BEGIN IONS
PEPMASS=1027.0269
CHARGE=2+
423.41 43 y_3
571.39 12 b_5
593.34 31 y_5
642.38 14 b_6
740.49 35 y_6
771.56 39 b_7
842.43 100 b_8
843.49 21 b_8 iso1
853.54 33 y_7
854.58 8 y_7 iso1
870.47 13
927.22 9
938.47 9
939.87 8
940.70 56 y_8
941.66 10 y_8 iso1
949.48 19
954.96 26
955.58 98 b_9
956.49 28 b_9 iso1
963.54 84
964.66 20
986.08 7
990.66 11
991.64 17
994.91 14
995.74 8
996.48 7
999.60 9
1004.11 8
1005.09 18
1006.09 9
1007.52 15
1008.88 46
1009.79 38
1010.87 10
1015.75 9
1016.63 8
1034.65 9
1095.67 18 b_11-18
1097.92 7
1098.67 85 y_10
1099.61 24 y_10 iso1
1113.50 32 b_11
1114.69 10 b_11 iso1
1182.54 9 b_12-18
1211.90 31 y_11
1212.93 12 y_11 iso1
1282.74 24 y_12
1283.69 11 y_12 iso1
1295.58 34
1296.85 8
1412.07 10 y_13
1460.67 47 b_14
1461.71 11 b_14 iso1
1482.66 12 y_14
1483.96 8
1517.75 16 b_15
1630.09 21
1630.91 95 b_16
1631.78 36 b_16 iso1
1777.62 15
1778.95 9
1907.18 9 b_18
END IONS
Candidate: [Carbamidomethyl]-VPSTEAEALASSLM[Oxidation]GLFEK (fair, 75%)

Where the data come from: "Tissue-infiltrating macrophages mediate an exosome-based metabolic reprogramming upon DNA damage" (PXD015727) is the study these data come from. The specimen is from Mus musculus. Peptides were generated by digestion with trypsin. The mass spectrometer used for acquisition was LTQ Orbitrap. Expect fragment mass errors of up to 0.5 m/z.